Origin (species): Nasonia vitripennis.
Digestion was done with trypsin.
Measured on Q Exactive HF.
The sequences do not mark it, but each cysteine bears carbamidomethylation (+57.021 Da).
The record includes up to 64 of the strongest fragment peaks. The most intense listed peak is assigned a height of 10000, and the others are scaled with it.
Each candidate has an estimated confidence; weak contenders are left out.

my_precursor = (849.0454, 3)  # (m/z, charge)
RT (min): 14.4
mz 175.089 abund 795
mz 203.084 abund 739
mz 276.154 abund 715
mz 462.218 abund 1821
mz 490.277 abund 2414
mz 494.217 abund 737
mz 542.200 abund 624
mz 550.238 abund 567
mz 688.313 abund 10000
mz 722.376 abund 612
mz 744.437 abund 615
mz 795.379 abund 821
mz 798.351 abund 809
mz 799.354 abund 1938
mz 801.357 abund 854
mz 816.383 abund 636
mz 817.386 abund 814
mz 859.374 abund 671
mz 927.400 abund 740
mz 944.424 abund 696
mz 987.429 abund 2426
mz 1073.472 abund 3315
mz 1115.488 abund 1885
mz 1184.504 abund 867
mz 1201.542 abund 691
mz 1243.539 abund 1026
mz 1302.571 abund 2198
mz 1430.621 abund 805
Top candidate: MAAEREGNQQQTQEQQPEGEEK, 99%
Calculated monoisotopic mass: 2544.1147 Da
Intensity explained: 84%
Backbone bonds with an ion: 12 of 21
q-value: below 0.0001
Protein's organism: Nasonia vitripennis
Observed mass: 2544.114 Da
Order taken from the database: M1-A2, A3-E6, G7-N8, Q16-E18, G19-E20, E21-K22
Fragment annotation:
276.154  y2 +EK
462.218  y4 +GE
816.383  y7 +QPE
944.424  y8 +Q
1073.472  y9 +E
1201.542  y10 +Q
1302.571  y11 +T
1430.621  y12 +Q
203.084  b2 +MA
688.313  b6
859.374  b8 +GN
987.429  b9 +Q
494.217  b9++
1115.488  b10 +Q
1243.539  b11 +Q
801.357  b14++ +TQE
798.351  y7-H2O
799.354  y7-NH3
927.400  y8-NH3
1184.504  y10-NH3
175.089  a2